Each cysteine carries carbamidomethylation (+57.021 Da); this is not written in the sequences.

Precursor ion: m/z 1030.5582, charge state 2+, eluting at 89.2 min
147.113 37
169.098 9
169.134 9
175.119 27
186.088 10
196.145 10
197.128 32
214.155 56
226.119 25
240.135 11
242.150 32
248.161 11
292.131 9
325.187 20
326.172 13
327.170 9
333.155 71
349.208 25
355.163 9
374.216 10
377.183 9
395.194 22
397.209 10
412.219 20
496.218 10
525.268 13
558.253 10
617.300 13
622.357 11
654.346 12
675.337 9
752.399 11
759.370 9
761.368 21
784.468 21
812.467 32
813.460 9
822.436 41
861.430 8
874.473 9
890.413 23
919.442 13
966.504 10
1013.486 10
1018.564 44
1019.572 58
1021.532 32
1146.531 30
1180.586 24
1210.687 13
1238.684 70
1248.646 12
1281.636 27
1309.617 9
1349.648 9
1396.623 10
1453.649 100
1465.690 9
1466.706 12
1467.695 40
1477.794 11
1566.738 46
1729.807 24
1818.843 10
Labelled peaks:
- y1, 147.113
- y2, 248.161
- y3, 349.208
- y6, 654.346
- y8, 822.436
- y12, 1248.646
- b8, 812.467
- b12, 1238.684
- b15, 1477.794
- a8, 784.468
- a12, 1210.687
- int PAA, 240.135
- int AASF, 377.183
First choice: RGIPSTSIPSLEPAASFTTK
Confidence in the match: 90%
Lower-ranked matches: none
Calculated mass: 2059.0950 Da | Error: +3.3 ppm | Share of listed intensity explained: 22% | Backbone bonds with an ion: 7 of 19 | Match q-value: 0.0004 | From protein: Phosphatase and actin regulator 4 (Phactr4, Q501J7) | Neutral mass: 2059.102 Da
Probably mixed in: NAFYIGSYQQCINEAQR [z=2] - y1 175.119, b2 186.088, b3 333.155, y3 374.216, b4 496.218, y5 617.300, y7 890.413, y9 1146.531, y11 1396.623, y12 1453.649, y13 1566.738, y14 1729.807

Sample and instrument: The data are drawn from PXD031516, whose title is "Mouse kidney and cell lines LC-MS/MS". The biological material was derived from Mus musculus. Digested with trypsin. Fragmented using HCD.